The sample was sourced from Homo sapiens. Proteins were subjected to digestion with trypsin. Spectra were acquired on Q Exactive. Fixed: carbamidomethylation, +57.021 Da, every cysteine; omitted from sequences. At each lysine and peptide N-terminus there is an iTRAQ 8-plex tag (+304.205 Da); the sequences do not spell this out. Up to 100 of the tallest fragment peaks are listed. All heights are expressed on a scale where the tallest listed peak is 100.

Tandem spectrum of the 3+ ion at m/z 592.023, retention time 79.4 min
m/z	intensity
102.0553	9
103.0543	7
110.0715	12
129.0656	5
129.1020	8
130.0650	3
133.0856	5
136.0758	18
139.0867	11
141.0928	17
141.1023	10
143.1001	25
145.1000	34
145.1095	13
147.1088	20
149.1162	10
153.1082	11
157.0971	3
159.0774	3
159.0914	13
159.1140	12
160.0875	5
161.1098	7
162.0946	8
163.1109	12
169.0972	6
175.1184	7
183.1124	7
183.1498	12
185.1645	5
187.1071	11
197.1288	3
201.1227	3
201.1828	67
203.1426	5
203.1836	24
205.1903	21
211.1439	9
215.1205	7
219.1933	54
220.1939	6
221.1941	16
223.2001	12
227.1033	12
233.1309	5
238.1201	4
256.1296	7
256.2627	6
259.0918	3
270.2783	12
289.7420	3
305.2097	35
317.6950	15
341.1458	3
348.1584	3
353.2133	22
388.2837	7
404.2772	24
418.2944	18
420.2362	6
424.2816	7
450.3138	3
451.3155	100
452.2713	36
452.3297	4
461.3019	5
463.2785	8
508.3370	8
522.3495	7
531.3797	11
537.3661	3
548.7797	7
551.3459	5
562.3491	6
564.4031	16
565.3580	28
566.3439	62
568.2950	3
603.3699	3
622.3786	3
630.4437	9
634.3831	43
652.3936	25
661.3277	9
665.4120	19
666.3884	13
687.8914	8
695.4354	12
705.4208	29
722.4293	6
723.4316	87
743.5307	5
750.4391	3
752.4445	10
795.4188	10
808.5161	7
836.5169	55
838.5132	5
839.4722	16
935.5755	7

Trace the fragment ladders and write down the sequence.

At charge 3+, a precursor m/z of 592.023 gives a neutral mass of 1773.047 Da.

y series (read from the C-terminus; start 19.018, water plus a proton):
y1 451.3155: +432.2977 = K(+304.21)
y2 566.3439: +115.0284 = D
y3 665.4120: +99.0681 = V
y4 752.4445: +87.0325 = S
y5 839.4722: +87.0277 = S
From the last y ion to the intact peptide (MH+): 934.58 = an unresolved gap

b series, reading in from the N-terminus, initial value a proton (1.007):
b1 452.2713: +451.2640 = F with the terminal +304.21
b2 565.3580: +113.0867 = L/I
b3 652.3936: +87.0356 = S
b4 723.4316: +71.0380 = A
b5 836.5169: +113.0853 = L/I
b6 935.5755: +99.0586 = V

Peptide match FLSAIVSSVDK; calc. mass 1773.050 Da. The mass differences alone cannot distinguish L from I.

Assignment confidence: high, 99%
Assignments: 305.2097 tag ion; 420.2362 y5++; 424.2816 a1; 451.3155 y1; 452.2713 b1; 537.3661 a2; 565.3580 b2; 566.3439 y2; 634.3831 b3-H2O; 652.3936 b3; 665.4120 y3; 695.4354 a4; 705.4208 b4-H2O; 723.4316 b4; 752.4445 y4; 808.5161 a5; 836.5169 b5; 839.4722 y5; 935.5755 b6